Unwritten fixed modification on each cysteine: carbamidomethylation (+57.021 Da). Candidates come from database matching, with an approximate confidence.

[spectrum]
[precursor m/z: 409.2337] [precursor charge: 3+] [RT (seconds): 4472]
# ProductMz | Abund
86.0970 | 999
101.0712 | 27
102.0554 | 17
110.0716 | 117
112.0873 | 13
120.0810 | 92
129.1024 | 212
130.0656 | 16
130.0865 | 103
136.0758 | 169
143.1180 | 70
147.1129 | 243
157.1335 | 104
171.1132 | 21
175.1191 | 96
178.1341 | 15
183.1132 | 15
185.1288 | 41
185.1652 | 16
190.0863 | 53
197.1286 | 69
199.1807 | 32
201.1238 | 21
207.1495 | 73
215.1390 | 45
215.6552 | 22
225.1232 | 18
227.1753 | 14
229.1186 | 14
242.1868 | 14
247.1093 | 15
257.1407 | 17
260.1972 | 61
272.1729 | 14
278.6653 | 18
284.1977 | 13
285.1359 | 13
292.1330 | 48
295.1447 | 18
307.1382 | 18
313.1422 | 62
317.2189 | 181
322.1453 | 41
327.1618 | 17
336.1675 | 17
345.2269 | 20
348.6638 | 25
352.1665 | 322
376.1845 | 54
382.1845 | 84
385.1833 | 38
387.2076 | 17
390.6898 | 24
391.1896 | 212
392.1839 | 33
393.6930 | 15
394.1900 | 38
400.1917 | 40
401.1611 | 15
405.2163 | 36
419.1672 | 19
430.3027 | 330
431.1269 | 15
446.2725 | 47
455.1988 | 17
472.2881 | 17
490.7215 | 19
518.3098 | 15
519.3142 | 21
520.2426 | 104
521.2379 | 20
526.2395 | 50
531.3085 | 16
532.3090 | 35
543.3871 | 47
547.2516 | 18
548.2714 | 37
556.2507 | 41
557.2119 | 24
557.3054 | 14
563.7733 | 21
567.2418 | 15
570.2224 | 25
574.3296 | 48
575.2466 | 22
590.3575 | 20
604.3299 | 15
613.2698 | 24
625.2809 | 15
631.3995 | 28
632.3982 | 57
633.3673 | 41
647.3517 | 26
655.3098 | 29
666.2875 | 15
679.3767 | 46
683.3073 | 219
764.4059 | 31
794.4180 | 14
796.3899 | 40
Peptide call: M(+31.99)KLDYILGLK - fairly confident
Mods: dioxidation on M1
Chemical formula: C56H96N12O16S
Cleavages seen: 8 of 9
Protein: Small ribosomal subunit protein uS4 (RPS9, P46781)
Location: 92-101
Order not fixed by the main ion series: M1-K2
Explained peaks: Imm-L/I = 86.0970 | y4+ = 430.3027 | y1+ = 147.1129 | b5+ = 683.3073 | y1-H2O+ = 129.1024 | y3+ = 317.2189 | Imm-Y = 136.0758 | b4+ = 520.2426 | y1-NH3+ = 130.0865 | internal LG-CO = 143.1180 | y2+ = 260.1972 | b2+ = 292.1330 | y5+ = 543.3871 | b6+ = 796.3899 | b3+ = 405.2163 | internal LDY = 392.1839 | internal IL-CO = 199.1807 | a5+ = 655.3098 | y4++ = 215.6552 | internal LG = 171.1132 | internal LD-CO = 201.1238 | b3-H2O+ = 387.2076 | b5-NH3+ = 666.2875 | internal IL = 227.1753 | y2-H2O+ = 242.1868 | internal LD = 229.1186 | internal ILG = 284.1977

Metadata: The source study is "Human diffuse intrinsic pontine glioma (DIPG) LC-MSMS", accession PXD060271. The sample was obtained from Homo sapiens. Conditions of this sample: material: cells; extract: anti-Flag immunoprecipitation. Protein cleavage by trypsin. Fragmentation was carried out by HCD, with Q Exactive HF as the instrument.